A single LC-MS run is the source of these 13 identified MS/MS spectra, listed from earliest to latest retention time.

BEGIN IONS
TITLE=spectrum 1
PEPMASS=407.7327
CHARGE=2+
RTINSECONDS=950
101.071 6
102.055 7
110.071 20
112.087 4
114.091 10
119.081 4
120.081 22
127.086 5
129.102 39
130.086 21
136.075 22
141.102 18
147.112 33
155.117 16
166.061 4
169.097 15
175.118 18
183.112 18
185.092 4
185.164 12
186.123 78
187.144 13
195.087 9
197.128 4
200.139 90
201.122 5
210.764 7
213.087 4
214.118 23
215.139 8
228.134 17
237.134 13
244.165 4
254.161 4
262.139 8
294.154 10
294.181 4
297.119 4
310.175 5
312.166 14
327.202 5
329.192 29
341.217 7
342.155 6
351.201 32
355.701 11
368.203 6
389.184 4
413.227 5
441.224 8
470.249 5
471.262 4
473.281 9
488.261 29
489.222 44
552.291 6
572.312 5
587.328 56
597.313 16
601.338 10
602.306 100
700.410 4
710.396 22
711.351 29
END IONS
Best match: NIVHGFK (0.99)
Precursor neutral mass: 813.451 Da
Marked peaks:
ion	m/z
y1	147.112
y2	294.181
y3	351.201
y4	488.261
y5	587.328
y6	700.410
b2	228.134
b3	327.202
y1-18	129.102
y1-17	130.086
y4-18	470.249
b3-17	310.175
a2	200.139
internal-VHG	294.154
internal-HGF	342.155
internal-VHGF	441.224
Imm-H	110.071
Imm-F	120.081

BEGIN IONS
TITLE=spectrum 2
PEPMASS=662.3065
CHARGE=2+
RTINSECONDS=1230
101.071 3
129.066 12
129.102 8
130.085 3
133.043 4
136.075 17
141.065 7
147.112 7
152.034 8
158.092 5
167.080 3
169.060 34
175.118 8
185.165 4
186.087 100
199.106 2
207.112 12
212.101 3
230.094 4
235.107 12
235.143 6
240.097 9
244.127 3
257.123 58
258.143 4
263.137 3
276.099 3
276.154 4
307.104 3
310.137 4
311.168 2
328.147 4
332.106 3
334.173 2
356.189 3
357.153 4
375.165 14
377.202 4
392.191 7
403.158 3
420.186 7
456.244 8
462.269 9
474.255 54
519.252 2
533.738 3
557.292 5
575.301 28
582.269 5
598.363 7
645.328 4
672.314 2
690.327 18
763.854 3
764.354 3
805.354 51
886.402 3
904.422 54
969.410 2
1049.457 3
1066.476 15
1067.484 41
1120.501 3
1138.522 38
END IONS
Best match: GQAYVDDTPTEK (0.99)
Precursor neutral mass: 1322.598 Da
Marked peaks:
ion	m/z
y1	147.112
y2	276.154
y3	377.202
y4	474.255
y5	575.301
y6	690.327
y7	805.354
y8	904.422
y9	1067.484
y10	1138.522
b2	186.087
b3	257.123
b4	420.186
b5	519.252
y1-18	129.102
y1-17	130.085
y2-18	258.143
y4-18	456.244
y5-18	557.292
y6-18	672.314
y10-18	1120.501
b2-17	169.060
b3-17	240.097
b4-17	403.158
a2	158.092
a4	392.191
internal-TP	199.106
internal-AY-28	207.112
internal-AY	235.107
internal-YV-28	235.143
internal-YV	263.137
internal-PTE-18	310.137
internal-PTE	328.147
internal-DDT	332.106
internal-AYV	334.173
Imm-Q	101.071
Imm-Y	136.075

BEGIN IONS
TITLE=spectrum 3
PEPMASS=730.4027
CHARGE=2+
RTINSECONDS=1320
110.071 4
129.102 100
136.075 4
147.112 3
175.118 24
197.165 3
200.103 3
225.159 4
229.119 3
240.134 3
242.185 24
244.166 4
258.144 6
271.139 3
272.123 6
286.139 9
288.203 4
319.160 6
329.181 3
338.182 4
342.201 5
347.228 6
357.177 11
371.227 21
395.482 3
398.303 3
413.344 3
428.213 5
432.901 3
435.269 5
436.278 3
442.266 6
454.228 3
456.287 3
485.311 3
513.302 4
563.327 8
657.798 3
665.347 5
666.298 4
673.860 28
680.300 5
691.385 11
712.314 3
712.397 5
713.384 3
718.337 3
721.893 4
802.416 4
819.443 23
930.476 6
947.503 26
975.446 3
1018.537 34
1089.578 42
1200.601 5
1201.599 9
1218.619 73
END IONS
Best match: LKEAAQQQQFIR (0.99)
Precursor neutral mass: 1458.791 Da
Marked peaks:
ion	m/z
y1	175.118
y2	288.203
y3	435.269
y4	563.327
y5	691.385
y6	819.443
y7	947.503
y8	1018.537
y9	1089.578
y10	1218.619
y11^2+	673.860
b2	242.185
b3	371.227
b4	442.266
b5	513.302
y6-17	802.416
y7-17	930.476
y10-18	1200.601
y10-17	1201.599
y11-17^2+	665.347
b2-17	225.159
p-17^2+	721.893
internal-AQ	200.103
internal-KE-18	240.134
internal-KE	258.144
internal-AAQ	271.139
internal-EAA	272.123
internal-KEA	329.181

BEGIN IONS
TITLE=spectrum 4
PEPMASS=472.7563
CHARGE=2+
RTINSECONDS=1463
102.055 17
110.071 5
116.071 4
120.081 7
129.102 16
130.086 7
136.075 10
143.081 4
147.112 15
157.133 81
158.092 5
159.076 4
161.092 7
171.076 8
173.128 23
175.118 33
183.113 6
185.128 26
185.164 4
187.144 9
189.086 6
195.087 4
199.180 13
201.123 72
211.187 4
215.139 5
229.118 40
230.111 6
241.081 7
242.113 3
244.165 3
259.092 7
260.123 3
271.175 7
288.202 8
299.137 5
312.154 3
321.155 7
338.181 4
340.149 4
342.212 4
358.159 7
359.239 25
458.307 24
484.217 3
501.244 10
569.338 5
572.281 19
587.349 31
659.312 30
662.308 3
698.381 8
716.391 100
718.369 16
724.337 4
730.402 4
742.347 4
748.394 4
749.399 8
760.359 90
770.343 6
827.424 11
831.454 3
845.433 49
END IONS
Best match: VEEEVALR (0.99)
Precursor neutral mass: 943.498 Da
Marked peaks:
ion	m/z
y1	175.118
y2	288.202
y3	359.239
y4	458.307
y5	587.349
y6	716.391
y7	845.433
b2	229.118
b3	358.159
y1-17	158.092
y2-17	271.175
y3-17	342.212
y5-18	569.338
y6-18	698.381
y7-18	827.424
b3-18	340.149
a2	201.123
internal-AL-28	157.133
internal-AL	185.128
internal-EE-18	241.081
internal-EE	259.092
Imm-E	102.055

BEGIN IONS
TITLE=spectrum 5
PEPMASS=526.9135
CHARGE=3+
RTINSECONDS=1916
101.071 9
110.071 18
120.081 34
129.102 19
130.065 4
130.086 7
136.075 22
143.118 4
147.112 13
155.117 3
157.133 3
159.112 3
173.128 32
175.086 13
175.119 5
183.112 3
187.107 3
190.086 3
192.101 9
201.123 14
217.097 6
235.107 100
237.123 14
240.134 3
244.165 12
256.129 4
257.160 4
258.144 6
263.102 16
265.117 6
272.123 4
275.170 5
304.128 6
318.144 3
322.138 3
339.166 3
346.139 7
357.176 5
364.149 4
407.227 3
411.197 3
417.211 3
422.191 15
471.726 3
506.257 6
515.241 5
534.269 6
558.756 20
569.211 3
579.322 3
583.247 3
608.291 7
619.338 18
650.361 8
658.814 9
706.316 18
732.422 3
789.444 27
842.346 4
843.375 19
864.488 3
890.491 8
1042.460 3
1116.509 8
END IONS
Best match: DFTVSSVHGDMQQK (0.99)
Precursor neutral mass: 1577.719 Da
Marked peaks:
ion	m/z
y1	147.112
y2	275.170
y4	534.269
y6	706.316
y7	843.375
y7^2+	422.191
y8^2+	471.726
y9^2+	515.241
y10	1116.509
y10^2+	558.756
y11^2+	608.291
y12^2+	658.814
b2	263.102
b3	364.149
y1-18	129.102
y1-17	130.086
y2-18	257.160
y2-17	258.144
b3-18	346.139
a2	235.107
internal-VS-28	159.112
internal-TV-28	173.128
internal-TV-18	183.112
internal-VS	187.107
internal-TV	201.123
internal-SSVH	411.197
Imm-Q	101.071
Imm-H	110.071
Imm-F	120.081

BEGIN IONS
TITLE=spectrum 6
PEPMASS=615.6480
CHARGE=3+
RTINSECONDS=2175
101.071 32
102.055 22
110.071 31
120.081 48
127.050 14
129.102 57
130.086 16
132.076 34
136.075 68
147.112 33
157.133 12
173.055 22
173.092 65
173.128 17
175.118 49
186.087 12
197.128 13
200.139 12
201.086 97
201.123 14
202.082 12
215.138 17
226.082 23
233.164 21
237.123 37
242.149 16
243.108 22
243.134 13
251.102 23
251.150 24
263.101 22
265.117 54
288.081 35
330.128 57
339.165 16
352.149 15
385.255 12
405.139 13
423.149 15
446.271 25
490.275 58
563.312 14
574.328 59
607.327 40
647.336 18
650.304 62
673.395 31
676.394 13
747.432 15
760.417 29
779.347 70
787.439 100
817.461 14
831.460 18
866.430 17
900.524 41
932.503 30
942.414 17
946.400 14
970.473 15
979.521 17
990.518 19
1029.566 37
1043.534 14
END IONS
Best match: NQQVDSLQTAIENEKK (0.90)
Precursor neutral mass: 1843.922 Da
Marked peaks:
ion	m/z
y1	147.112
y5	647.336
y6	760.417
y7	831.460
y8	932.503
b2	243.108
y1-18	129.102
y1-17	130.086
y9-17	1043.534
b2-17	226.082
Imm-Q	101.071
Imm-E	102.055
Probable second peptide in the scan: GDDYEC[Carbamidomethyl]PFAR [z=2] - b2 173.055, y1 175.118, b3 288.081, y4 490.275, y5 650.304, y6 779.347, y7 942.414

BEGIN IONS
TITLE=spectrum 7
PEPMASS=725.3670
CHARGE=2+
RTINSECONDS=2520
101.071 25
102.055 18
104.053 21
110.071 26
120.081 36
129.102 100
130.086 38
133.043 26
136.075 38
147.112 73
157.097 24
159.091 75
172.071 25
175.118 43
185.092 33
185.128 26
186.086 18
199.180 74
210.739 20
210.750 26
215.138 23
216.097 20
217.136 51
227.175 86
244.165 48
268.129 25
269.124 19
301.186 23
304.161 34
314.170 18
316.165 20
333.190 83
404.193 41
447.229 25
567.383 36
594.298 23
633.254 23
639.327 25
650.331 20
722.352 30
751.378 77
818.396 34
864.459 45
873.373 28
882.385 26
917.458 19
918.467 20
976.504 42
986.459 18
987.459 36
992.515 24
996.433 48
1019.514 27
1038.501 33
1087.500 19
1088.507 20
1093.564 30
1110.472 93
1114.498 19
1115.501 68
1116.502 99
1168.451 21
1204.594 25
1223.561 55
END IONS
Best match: LLLNNC[Carbamidomethyl]QFNSAR (0.99)
Precursor neutral mass: 1448.719 Da
Marked peaks:
ion	m/z
y1	175.118
y3	333.190
y4	447.229
y5	594.298
y6	722.352
y7	882.385
y8	996.433
y9	1110.472
y10	1223.561
b2	227.175
b10	1204.594
y3-17	316.165
b8-17	986.459
a2	199.180
Imm-Q	101.071
Imm-F	120.081
Imm-C(cam)	133.043

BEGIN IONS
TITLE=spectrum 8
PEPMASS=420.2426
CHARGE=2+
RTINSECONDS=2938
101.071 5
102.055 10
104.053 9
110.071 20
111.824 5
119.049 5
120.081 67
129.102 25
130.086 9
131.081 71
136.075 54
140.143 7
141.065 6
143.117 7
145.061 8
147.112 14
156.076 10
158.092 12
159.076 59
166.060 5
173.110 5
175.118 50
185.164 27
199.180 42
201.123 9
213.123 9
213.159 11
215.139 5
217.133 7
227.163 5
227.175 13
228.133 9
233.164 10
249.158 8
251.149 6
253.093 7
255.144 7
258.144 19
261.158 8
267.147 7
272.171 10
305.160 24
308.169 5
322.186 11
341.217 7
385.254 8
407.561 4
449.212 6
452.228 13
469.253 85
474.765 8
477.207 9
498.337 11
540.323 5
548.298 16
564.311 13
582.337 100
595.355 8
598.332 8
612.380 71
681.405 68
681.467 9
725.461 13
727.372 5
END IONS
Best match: SAVIFFR (0.90); alternatively SAVLFFR (0.10)
Precursor neutral mass: 838.471 Da
Marked peaks, assuming the first:
ion	m/z
y1	175.118
y2	322.186
y3	469.253
y4	582.337
y5	681.405
b2	159.076
b3	258.144
y1-17	158.092
y2-17	305.160
y3-17	452.228
b2-18	141.065
a2	131.081
internal-VI-28	185.164
internal-VI	213.159
internal-IF-28	233.164
internal-IF	261.158
Imm-F	120.081

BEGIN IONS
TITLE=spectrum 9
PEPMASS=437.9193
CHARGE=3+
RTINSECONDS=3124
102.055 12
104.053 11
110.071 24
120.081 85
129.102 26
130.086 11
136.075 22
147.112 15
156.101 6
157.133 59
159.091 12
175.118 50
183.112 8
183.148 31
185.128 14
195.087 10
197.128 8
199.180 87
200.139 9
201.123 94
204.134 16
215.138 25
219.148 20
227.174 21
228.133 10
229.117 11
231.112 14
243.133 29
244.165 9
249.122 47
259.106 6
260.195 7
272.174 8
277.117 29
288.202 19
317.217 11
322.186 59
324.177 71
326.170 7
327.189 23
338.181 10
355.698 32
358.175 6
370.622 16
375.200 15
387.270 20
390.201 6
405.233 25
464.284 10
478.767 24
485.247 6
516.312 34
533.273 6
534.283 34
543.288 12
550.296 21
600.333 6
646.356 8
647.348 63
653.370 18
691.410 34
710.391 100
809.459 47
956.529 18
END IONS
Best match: LLEFVGHEVLR (0.99)
Precursor neutral mass: 1310.736 Da
Marked peaks:
ion	m/z
y1	175.118
y2	288.202
y3	387.270
y4	516.312
y5	653.370
y5^2+	327.189
y6	710.391
y6^2+	355.698
y7	809.459
y7^2+	405.233
y8	956.529
y8^2+	478.767
y9^2+	543.288
b2	227.174
y9-18^2+	534.283
a2	199.180
internal-GH	195.087
internal-EV-28	201.123
internal-LE-28	215.138
internal-EV	229.117
internal-LE	243.133
internal-EF-28	249.122
internal-EF-18	259.106
internal-EF	277.117
internal-LEF	390.201
Imm-E	102.055
Imm-H	110.071
Imm-F	120.081

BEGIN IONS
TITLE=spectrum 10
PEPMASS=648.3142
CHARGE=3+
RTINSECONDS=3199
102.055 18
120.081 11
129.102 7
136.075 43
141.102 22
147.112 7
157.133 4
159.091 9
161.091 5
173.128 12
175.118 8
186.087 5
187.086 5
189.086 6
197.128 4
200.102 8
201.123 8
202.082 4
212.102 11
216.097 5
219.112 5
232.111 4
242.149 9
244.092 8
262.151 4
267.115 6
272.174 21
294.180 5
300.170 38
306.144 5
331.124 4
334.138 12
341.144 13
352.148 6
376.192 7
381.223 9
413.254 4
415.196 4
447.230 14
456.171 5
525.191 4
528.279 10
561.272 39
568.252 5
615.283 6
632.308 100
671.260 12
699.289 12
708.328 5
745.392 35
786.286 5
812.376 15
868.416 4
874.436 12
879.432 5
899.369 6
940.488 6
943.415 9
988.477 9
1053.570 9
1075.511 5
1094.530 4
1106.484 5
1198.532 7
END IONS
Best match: IWLDPNESNEIANANSR (0.99)
Precursor neutral mass: 1941.921 Da
Marked peaks:
ion	m/z
y1	175.118
y2	262.151
y3	376.192
y4	447.230
y5	561.272
y6	632.308
y7	745.392
y8	874.436
y9	988.477
y10	1075.511
y13^2+	708.328
b2	300.170
b3	413.254
b4	528.279
b7	868.416
b10	1198.532
y6-17	615.283
a2	272.174
internal-AN	186.087
internal-SN	202.082
internal-PN	212.102
internal-NE-28	216.097
internal-NE	244.092
internal-NES	331.124
internal-PNE	341.144
internal-WLD	415.196
internal-DPNE	456.171
internal-PNESNE	671.260
Imm-E	102.055
Imm-W	159.091

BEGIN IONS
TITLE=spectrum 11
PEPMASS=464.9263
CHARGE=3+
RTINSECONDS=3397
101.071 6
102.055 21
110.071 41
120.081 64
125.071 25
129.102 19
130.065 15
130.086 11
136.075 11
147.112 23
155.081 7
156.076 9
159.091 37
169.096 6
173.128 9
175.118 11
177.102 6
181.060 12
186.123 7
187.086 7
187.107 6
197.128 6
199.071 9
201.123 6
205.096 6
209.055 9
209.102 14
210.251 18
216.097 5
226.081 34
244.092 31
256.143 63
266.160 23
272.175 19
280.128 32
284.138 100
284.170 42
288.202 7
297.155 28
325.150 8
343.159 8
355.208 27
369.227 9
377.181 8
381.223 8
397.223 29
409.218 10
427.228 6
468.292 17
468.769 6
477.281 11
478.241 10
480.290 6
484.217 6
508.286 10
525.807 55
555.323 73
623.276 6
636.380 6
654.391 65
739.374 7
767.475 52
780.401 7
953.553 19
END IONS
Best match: ENVPWIVSLAHK (0.99)
Precursor neutral mass: 1391.757 Da
Marked peaks:
ion	m/z
y1	147.112
y2	284.170
y3	355.208
y4	468.292
y5	555.323
y6	654.391
y7	767.475
y8	953.553
y8^2+	477.281
y9^2+	525.807
b2	244.092
b3	343.159
b6	739.374
y1-18	129.102
y1-17	130.086
y2-18	266.160
y6-18	636.380
y8-17^2+	468.769
b2-18	226.081
b3-18	325.150
a1	102.055
a2	216.097
internal-VS-18	169.096
internal-SL-28	173.128
internal-VS	187.107
internal-VP	197.128
internal-SL	201.123
internal-AH	209.102
internal-PW-28	256.143
internal-PW	284.138
internal-PWI	397.223
internal-SLAH	409.218
Imm-H	110.071
Imm-W	159.091

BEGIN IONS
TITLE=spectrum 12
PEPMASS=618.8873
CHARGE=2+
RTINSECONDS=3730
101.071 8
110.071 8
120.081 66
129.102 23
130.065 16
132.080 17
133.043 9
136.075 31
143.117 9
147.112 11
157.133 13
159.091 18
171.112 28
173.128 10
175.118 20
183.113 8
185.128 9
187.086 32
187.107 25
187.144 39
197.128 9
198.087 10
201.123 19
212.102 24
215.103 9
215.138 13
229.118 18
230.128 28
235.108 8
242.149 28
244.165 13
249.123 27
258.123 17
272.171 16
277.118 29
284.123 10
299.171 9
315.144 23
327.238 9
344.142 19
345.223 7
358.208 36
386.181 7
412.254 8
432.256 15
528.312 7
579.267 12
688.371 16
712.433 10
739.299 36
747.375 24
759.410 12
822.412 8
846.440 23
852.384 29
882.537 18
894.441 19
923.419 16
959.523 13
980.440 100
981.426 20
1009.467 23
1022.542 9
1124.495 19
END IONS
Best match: IGAIGIAIGLPNK (0.90)
Precursor neutral mass: 1235.760 Da
Marked peaks:
ion	m/z
y1	147.112
y3	358.208
y5	528.312
y7	712.433
y9	882.537
b2	171.112
b3	242.149
b5	412.254
y1-18	129.102
a2	143.117

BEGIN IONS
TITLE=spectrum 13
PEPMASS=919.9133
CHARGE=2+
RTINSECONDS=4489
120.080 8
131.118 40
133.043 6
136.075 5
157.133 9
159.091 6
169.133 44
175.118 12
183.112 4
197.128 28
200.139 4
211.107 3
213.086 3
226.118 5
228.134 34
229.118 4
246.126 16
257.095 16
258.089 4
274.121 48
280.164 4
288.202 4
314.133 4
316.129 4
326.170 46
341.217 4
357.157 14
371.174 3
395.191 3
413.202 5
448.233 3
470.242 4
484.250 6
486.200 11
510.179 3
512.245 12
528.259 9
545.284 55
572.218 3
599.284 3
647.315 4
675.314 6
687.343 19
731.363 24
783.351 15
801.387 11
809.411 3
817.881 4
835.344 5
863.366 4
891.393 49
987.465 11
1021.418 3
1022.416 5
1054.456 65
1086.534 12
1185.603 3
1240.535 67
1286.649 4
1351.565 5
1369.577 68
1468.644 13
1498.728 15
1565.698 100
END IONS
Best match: IC[Carbamidomethyl]PVEWYC[Carbamidomethyl]WPC[Carbamidomethyl]LR (0.99)
Precursor neutral mass: 1837.812 Da
Marked peaks:
ion	m/z
y1	175.118
y2	288.202
y3	448.233
y4	545.284
y5	731.363
y6	891.393
y7	1054.456
y8	1240.535
y9	1369.577
y10	1468.644
y11	1565.698
y11^2+	783.351
y12^2+	863.366
b2	274.121
b3	371.174
b4	470.242
b5	599.284
y4-17	528.259
y9-18	1351.565
a2	246.126
internal-PV-28	169.133
internal-PV	197.128
internal-VE-18	211.107
internal-VE	229.118
internal-C[Carbamidomethyl]P	258.089
internal-EW	316.129
internal-PVE	326.170
internal-C[Carbamidomethyl]PV	357.157
internal-C[Carbamidomethyl]PVE	486.200
internal-WYC[Carbamidomethyl]	510.179
internal-PVEW	512.245
internal-PVEWY	675.314
internal-PVEWYC[Carbamidomethyl]	835.344
Imm-C(cam)	133.043
Imm-Y	136.075
Imm-W	159.091

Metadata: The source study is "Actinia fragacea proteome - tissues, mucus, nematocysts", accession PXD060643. The sample analysed here came from Actinia fragacea. Proteins were digested with trypsin. Note that the instrument was Q Exactive HF.